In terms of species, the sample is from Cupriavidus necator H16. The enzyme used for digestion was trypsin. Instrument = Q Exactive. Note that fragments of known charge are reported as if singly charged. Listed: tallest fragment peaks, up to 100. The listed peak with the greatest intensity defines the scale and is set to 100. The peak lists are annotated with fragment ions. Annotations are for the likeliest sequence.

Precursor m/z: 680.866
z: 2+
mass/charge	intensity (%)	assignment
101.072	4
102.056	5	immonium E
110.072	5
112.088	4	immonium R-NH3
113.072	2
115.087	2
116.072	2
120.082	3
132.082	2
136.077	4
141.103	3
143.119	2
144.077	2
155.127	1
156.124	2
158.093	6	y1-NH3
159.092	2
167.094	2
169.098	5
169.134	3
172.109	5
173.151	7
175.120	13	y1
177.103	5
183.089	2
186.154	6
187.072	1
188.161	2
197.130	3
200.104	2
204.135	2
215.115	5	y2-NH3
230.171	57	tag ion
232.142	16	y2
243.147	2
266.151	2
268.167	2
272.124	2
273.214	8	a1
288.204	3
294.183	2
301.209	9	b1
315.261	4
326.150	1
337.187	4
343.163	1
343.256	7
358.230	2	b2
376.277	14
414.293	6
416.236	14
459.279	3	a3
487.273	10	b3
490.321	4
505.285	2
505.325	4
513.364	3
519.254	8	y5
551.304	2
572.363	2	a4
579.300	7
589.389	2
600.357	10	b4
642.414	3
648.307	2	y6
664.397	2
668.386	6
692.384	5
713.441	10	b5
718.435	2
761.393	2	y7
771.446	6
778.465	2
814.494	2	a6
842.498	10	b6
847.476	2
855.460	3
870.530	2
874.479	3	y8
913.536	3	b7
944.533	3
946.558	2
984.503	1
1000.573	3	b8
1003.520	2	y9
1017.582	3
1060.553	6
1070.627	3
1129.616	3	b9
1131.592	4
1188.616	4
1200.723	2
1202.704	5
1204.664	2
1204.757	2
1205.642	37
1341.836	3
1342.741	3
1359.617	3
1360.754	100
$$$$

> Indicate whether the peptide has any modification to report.
Yes, it carries a TMT 6/10/11-plex tag on the N-terminus.

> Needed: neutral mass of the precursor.
1359.717 Da [(m/z − 1.00728) × 2].

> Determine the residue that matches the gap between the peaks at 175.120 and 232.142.
It works out to 57.022, which fits glycine (G) (residue mass 57.021).

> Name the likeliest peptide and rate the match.
[TMT6plex]-AGELLEASEGR
Confidence: 99%

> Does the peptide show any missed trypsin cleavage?
Count: 0.

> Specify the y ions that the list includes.
y1, y2, y5, y6, y7, y8 and y9.

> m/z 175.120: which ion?
At m/z 175.120: y1, corresponding to the last residue (R), charge 1+.